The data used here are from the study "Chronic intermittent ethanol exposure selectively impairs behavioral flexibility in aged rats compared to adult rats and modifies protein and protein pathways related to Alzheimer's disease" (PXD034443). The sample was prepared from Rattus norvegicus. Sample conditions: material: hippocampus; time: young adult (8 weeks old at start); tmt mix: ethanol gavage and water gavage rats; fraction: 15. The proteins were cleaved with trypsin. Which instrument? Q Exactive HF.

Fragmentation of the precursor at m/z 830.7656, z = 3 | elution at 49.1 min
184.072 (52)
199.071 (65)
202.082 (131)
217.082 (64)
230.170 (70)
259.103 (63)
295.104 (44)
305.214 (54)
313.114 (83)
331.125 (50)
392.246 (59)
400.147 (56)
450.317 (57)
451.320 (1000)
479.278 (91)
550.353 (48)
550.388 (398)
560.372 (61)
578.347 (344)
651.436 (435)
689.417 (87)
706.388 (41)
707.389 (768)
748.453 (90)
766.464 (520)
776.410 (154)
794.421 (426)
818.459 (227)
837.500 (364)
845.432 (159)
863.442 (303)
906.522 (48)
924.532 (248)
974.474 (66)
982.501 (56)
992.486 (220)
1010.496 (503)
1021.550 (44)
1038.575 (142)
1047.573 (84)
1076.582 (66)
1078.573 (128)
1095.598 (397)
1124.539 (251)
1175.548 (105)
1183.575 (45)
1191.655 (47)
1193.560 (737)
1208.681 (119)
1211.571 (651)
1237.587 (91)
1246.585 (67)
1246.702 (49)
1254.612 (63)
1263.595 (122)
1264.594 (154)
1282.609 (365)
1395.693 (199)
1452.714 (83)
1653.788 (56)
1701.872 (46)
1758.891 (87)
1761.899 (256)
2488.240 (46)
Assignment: [+304.2071]-SSVESSENSALGNSADTVK[+304.2071]
Confidence: near certain, 99%
Modified residues: a TMTpro tag on the N-terminus and a TMTpro tag on K19
Monoisotopic mass: 2489.2742 Da
Error: +0.3 ppm
Share of listed intensity explained: 84%
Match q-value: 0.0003
Protein: Centrosomal protein of 97 kDa (Cep97, D4AC95)
Protein positions: 708-726
Taxon: Rattus norvegicus
Neutral mass: 2489.275 Da
Fragment annotation:
184.072 (52) = internal NS-H2O
199.071 (65) = internal ES-H2O
202.082 (131) = internal NS
217.082 (64) = internal ES
230.170 (70) = ?
259.103 (63) = internal GNS
295.104 (44) = ?
305.214 (54) = tag ion
313.114 (83) = internal SEN-H2O
331.125 (50) = internal SEN
392.246 (59) = b1
400.147 (56) = ?
450.317 (57) = ?
451.320 (1000) = y1
479.278 (91) = b2
550.353 (48) = a3
550.388 (398) = y2
560.372 (61) = ?
578.347 (344) = b3
651.436 (435) = y3
689.417 (87) = ?
706.388 (41) = ?
707.389 (768) = b4
748.453 (90) = y4-H2O
766.464 (520) = y4
776.410 (154) = b5-H2O
794.421 (426) = b5
818.459 (227) = ?
837.500 (364) = y5
845.432 (159) = ?
863.442 (303) = b6-H2O
906.522 (48) = y6-H2O
924.532 (248) = y6
974.474 (66) = ?
982.501 (56) = a7
992.486 (220) = b7-H2O
1010.496 (503) = b7
1021.550 (44) = y7-NH3
1038.575 (142) = y7
1047.573 (84) = ?
1076.582 (66) = ?
1078.573 (128) = y8-NH3
1095.598 (397) = y8
1124.539 (251) = b8
1175.548 (105) = ?
1183.575 (45) = a9
1191.655 (47) = y9-NH3
1193.560 (737) = b9-H2O
1208.681 (119) = y9
1211.571 (651) = b9
1237.587 (91) = ?
1246.585 (67) = ?
1246.702 (49) = ?
1254.612 (63) = a10
1263.595 (122) = ?
1264.594 (154) = b10-H2O
1282.609 (365) = b10
1395.693 (199) = b11
1452.714 (83) = b12
1653.788 (56) = b14
1701.872 (46) = ?
1758.891 (87) = ?
1761.899 (256) = ?
2488.240 (46) = ?